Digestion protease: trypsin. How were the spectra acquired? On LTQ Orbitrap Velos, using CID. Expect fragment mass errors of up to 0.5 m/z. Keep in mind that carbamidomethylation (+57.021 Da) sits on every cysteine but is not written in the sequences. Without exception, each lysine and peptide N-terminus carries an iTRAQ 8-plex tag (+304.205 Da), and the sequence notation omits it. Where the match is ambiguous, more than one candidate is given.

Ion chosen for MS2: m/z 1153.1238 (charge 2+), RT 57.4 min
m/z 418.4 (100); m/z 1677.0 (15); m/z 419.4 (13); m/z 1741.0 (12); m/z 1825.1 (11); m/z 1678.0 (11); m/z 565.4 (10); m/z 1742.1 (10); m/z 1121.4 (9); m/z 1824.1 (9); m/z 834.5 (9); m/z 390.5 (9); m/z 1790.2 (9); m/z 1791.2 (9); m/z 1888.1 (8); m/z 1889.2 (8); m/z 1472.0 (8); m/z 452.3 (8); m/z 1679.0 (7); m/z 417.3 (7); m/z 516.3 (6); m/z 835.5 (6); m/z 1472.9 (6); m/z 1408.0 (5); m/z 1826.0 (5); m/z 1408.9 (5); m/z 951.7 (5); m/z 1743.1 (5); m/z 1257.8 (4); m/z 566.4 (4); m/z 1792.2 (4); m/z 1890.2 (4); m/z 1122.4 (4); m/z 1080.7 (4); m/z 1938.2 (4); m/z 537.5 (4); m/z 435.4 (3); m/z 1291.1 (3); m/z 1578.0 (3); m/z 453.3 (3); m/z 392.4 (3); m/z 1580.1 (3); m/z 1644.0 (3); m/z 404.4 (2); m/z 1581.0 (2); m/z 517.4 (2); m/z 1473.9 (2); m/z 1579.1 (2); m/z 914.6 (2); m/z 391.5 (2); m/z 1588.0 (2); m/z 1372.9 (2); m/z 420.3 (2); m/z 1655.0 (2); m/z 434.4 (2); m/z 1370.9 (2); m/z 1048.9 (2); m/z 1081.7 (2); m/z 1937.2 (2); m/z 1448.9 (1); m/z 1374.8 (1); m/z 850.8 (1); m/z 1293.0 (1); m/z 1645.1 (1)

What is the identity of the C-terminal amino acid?
Arginine [R].

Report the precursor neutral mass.
First m/z − 1.00728, then × 2: 2304.233 Da.

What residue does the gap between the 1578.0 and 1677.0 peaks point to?
Difference 99.0, in line with valine (V) (residue mass 99.1).

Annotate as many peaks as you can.
y4 (516.3), y8 (914.6), y11 +LET (1257.8), y13 +TI (1472.0), y15 +GD (1644.0), y16 +P (1741.0), y17 +F (1888.1), b1 +I (418.4), b2 +F (565.4), b5 +PGD (834.5), b9 (1291.1), b11 +TG (1448.9), b12 +E (1578.0), b13 +V (1677.0), b14 +I (1790.2), a1 (390.5), a2 (537.5), y4 iso1 (517.4), b2 iso1 (566.4), b5 iso1 (835.5), y13 iso1 (1472.9), b12 iso1 (1579.1), y15 iso1 (1645.1), b13 iso1 (1678.0), y16 iso1 (1742.1), b14 iso1 (1791.2), y17 iso1 (1889.2)

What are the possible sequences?
IFPGDTILETGEVIPPM[Oxidation]R 99%

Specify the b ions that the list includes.
b1, b2, b5, b9, b11, b12, b13 and b14.

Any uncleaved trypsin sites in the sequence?
None present.